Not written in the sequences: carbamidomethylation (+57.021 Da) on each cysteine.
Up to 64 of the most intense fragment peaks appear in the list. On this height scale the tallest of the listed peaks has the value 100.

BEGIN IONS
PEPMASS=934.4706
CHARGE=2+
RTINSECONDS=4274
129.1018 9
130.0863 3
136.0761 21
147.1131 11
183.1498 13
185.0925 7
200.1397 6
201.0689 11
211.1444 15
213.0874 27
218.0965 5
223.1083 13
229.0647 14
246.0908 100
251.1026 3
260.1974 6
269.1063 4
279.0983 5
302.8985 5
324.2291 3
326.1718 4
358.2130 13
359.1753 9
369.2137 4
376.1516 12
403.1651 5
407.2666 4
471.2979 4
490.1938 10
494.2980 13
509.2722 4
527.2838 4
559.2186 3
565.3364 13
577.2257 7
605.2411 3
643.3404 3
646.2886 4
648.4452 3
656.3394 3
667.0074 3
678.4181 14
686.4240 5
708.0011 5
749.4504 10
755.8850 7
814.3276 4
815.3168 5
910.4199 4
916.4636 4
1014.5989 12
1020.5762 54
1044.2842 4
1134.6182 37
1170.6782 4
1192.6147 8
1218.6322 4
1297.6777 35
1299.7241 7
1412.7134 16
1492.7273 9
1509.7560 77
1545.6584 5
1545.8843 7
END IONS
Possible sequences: {"MNLPDYNSPSALASFLK": "99%"}
PTMs: none; Calculated mass: 1866.9186 Da; Precursor error: +4.3 ppm; Backbone bonds with an ion: 13 of 16; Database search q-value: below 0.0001; Measured neutral mass: 1866.927 Da; Residues the ladder does not order: M1-N2, S8-S10
Assignments: y1-H2O (129.1018) | y1-NH3 (130.0863) | Y immonium (136.0761) | y1 (147.1131) | int(SP) (185.0925) | int(PD) (213.0874) | a2 (218.0965) | b2-NH3 (229.0647) | b2 (246.0908) | int(DY-CO) (251.1026) | y2 (260.1974) | int(DY) (279.0983) | int(LPD) (326.1718) | b3 (359.1753) | int(PSAL) (369.2137) | int(PDY) (376.1516) | y3 (407.2666) | int(PDYN) (490.1938) | y4 (494.2980) | int(PSALAS) (527.2838) | y5 (565.3364) | int(PDYNS) (577.2257) | y6 (678.4181) | y7 (749.4504) | y10 (1020.5762) | y11 (1134.6182) | y12 (1297.6777) | y13 (1412.7134) | y14-NH3 (1492.7273) | y14 (1509.7560)
Probably mixed in: IPIFVEGVSQIQQIGIK [z=2] - b2 (211.1444) | b3 (324.2291) | b4 (471.2979) | y6 (686.4240) | y9 (1014.5989) | y12 (1299.7241)

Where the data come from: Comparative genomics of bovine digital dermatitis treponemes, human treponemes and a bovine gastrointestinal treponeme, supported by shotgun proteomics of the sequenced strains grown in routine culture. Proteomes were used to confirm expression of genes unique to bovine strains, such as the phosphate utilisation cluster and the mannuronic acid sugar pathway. Sample conditions: organism: Treponema phagedenis; material: cell pellet. The peptides come from proteins digested with trypsin. These spectra were measured on Q Exactive.